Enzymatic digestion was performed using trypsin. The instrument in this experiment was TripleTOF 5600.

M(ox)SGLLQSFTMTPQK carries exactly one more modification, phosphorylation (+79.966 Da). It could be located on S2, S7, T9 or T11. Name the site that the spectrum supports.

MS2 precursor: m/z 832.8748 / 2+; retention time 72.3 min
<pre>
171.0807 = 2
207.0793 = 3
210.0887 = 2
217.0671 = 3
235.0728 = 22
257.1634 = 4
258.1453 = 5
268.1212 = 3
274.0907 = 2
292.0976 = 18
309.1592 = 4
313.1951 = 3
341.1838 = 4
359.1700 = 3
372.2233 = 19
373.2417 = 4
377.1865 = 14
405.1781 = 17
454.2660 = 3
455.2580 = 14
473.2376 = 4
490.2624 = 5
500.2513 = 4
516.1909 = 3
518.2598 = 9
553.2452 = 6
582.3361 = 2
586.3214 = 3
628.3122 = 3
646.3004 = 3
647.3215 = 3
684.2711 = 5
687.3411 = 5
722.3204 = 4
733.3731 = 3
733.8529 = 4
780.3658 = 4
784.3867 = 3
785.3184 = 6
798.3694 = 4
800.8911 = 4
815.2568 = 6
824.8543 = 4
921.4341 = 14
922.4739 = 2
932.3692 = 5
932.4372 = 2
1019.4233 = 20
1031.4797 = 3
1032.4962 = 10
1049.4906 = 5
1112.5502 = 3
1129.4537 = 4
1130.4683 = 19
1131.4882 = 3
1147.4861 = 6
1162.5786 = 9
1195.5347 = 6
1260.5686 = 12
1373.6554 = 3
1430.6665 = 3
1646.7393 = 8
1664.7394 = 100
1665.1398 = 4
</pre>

Localization to T11 is in line with y4 at 553.2452 and y5 at 684.2711; localization to T9 is not. The signal assigned to y4 at 553.2452, y5 at 684.2711 and y6 at 785.3184 is compatible with T11 and not with S7. A modification at T11 accounts for b2 at 235.0728, b3 at 292.0976 and y8 at 1019.4233, whereas one at S2 does not. The site is T11, and the peptide is written M(ox)SGLLQSFTMT(ph)PQK.

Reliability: almost certain, 99%
Fragment annotation:
1664.7394  p
235.0728  b2
1019.4233  y8
1130.4683  y9-NH3
372.2233  y3
292.0976  b3
405.1781  b4
377.1865  a4
921.4341  y8-H3PO4
455.2580  y4-H3PO4
1260.5686  y10
1162.5786  y10-H3PO4
518.2598  b5
553.2452  y4
1195.5347  b11-H3PO4
1147.4861  y9
785.3184  y6
684.2711  y5
687.3411  y11++
1049.4906  y9-H3PO4
258.1453  y2-NH3
1129.4537  y9-H2O
341.1838  b4-CH4SO
500.2513  b5-H2O
454.2660  b5-CH4SO
207.0793  a2
217.0671  b2-H2O
628.3122  b6-H2O
1373.6554  y11
1430.6665  y12
274.0907  b3-H2O